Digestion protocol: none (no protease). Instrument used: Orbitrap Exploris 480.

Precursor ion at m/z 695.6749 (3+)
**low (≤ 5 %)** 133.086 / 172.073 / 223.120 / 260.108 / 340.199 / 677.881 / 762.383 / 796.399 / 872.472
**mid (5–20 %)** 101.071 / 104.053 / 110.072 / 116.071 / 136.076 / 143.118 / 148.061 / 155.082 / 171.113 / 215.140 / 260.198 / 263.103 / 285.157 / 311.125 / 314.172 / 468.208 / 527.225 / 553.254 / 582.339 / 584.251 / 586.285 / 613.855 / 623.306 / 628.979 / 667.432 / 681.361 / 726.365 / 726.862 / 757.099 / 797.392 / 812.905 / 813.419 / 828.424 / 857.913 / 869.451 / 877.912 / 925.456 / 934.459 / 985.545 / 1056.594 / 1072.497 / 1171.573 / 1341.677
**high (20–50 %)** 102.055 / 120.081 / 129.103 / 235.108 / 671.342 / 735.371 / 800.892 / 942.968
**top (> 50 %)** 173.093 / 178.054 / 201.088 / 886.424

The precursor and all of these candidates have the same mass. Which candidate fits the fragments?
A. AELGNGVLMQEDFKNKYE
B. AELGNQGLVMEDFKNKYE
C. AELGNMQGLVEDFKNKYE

The answer is C. Matched b and y ion counts: 12 for A, 12 for B and 16 for C.

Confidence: 99%
Assignments: 201.088 is b2, 886.424 is y15++, 173.093 is a2, 942.968 is y16++, 235.108 is internal-DF-CO, 120.081 is F immonium, 102.055 is E immonium, 671.342 is y11++, 800.892 is y13++, 735.371 is y12++, 1072.497 is y8, 143.118 is internal-LG-CO, 857.913 is y14++, 628.979 is y16+++, 726.862 is y12-NH3++, 136.076 is Y immonium, 1171.573 is y9, 1341.677 is y11, 877.912 is y15-NH3++, 171.113 is internal-LG, 828.424 is y6, 285.157 is internal-LGN, 101.071 is Q immonium, 311.125 is y2, 681.361 is y5, 263.103 is internal-DF, 314.172 is b3, 934.459 is y16-NH3++, 925.456 is y7-H2O, 726.365 is y12-H2O++, 468.208 is b5-NH3, 104.053 is M immonium, 148.061 is y1, 586.285 is y9++, 172.073 is internal-GN, 260.108 is internal-MQ